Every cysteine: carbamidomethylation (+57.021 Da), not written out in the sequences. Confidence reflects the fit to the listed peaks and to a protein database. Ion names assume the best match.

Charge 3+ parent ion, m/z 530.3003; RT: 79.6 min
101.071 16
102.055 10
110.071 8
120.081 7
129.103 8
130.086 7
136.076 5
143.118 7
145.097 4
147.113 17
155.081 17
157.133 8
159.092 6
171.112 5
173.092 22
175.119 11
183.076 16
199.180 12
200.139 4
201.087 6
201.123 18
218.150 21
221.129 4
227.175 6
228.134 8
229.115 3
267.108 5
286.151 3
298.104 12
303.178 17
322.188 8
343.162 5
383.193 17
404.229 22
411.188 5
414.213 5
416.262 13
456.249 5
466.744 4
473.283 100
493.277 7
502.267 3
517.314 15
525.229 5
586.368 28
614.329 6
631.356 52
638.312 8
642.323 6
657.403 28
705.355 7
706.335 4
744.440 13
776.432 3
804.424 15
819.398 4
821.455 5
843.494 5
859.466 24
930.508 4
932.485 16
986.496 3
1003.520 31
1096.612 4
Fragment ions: 101.071 (Q immonium); 102.055 (E immonium); 110.071 (H immonium); 143.118 (internal IG-CO); 171.112 (internal IG); 175.119 (y1); 199.180 (a2); 200.139 (internal VQ-CO); 227.175 (b2); 228.134 (internal VQ); 267.108 (internal EH); 286.151 (y3-NH3); 303.178 (y3); 343.162 (internal DVQ); 416.262 (y4); 466.744 (b8²⁺); 473.283 (y5); 493.277 (b4); 502.267 (b9²⁺); 586.368 (y6); 657.403 (y7); 705.355 (b6); 776.432 (a7); 804.424 (b7); 932.485 (b8); 986.496 (b9-NH3); 1003.520 (b9); 1096.612 (y11)
Plausible peptides: {"LLEHPDVQAIGLGAR": "confident"}
Modifications: none | Theoretical neutral mass: 1587.8733 Da | Precursor error: +3.6 ppm | Matched intensity: 49% | Stretches of unproven order: E3-H4, P5-D6, G13-A14
Likely also present: EADINLWAK [z=2] - 147.113 (y1); 201.087 (b2); 218.150 (y2); 404.229 (y3); 517.314 (y4); 631.356 (y5); 744.440 (y6); 859.466 (y7); 930.508 (y8)

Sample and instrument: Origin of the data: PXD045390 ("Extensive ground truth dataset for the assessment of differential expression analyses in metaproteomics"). Digestion enzyme: trypsin. The measurements used Orbitrap Exploris 480 as the mass spectrometer and HCD for fragmentation.